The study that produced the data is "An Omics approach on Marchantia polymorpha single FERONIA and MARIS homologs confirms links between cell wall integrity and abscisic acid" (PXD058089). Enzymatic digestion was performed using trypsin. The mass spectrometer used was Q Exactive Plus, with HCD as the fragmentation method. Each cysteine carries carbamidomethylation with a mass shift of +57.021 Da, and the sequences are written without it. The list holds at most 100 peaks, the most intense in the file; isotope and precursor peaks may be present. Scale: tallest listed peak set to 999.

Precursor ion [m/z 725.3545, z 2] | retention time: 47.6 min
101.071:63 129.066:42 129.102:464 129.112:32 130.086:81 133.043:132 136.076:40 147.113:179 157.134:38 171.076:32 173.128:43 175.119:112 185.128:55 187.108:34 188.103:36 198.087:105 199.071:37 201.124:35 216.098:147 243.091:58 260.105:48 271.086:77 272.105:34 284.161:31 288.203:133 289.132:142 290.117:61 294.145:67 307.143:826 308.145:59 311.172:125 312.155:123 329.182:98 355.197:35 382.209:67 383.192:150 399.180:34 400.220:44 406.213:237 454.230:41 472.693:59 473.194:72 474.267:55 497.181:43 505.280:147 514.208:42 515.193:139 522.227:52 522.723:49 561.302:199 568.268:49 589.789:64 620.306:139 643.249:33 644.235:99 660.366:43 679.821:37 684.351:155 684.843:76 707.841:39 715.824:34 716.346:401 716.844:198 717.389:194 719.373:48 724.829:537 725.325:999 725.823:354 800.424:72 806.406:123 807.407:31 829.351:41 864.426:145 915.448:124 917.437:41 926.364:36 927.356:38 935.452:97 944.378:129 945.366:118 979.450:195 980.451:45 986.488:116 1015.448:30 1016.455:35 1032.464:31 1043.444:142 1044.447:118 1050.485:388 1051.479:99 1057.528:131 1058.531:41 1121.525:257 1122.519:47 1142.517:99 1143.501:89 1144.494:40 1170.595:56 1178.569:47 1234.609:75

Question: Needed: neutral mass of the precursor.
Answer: The calculation (m/z − 1.00728) × 2 returns 1448.694 Da.

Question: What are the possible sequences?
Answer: QSIAADM(+15.99)GVSGEIR (confidence 0.99)

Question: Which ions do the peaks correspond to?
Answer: 175.119 y1 | 288.203 y2 | 474.267 y4 | 561.302 y5 | 660.366 y6 | 717.389 y7 | 864.426 y8 | 979.450 y9 | 1050.485 y10 | 1121.525 y11 | 1234.609 y12 | 216.098 b2 | 329.182 b3 | 400.220 b4 | 800.424 y8-CH4SO | 915.448 y9-CH4SO | 986.488 y10-CH4SO | 1057.528 y11-CH4SO | 198.087 b2-H2O | 199.071 b2-NH3 | 311.172 b3-H2O | 312.155 b3-NH3 | 382.209 b4-H2O | 383.192 b4-NH3 | 454.230 b5-NH3 | 568.268 b6-H2O | 1015.448 b11-H2O | 101.071 a1 | 188.103 a2 | 716.346 p-H2O^2 | 716.844 p-H2O^2 M+1 | 980.451 y9 M+1 | 1016.455 b11-H2O M+1 | 1058.531 y11-CH4SO M+1 | 1122.519 y11 M+1

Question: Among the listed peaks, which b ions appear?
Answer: b2, b3 and b4.